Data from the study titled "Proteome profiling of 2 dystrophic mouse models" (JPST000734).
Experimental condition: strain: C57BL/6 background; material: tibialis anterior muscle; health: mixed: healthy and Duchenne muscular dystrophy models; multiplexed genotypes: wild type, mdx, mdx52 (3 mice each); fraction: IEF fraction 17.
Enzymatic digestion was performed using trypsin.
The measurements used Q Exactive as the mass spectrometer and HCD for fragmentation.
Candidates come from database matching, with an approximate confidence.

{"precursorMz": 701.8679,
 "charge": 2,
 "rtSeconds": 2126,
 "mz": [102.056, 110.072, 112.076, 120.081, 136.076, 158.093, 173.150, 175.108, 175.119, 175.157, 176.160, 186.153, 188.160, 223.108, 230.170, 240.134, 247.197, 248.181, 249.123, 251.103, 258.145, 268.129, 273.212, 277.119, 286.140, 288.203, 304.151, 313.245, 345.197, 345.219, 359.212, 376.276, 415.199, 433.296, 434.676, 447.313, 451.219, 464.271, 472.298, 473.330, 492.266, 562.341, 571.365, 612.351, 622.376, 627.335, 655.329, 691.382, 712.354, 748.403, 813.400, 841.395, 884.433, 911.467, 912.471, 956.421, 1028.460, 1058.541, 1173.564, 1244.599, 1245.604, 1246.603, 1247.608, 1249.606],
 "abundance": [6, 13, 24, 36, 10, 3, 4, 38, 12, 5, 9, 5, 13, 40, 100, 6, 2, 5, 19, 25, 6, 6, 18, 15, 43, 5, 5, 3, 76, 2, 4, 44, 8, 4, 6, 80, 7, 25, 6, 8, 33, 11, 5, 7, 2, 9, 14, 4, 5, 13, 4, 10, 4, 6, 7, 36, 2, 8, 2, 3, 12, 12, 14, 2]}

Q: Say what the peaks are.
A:
230.170 → whole tag
447.313 → y2
345.197 → b1
376.276 → y1
120.081 → Imm-F
956.421 → b6
492.266 → b2
464.271 → a2
655.329 → b3
748.403 → y5
562.341 → y3
136.076 → Imm-Y
841.395 → b5
627.335 → a3
1058.541 → y7
102.056 → Imm-E
911.467 → y6
712.354 → b4
691.382 → y4
813.400 → a5

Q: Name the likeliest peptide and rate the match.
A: [TMT6plex]-DFYGEDAK[TMT6plex] [0.99]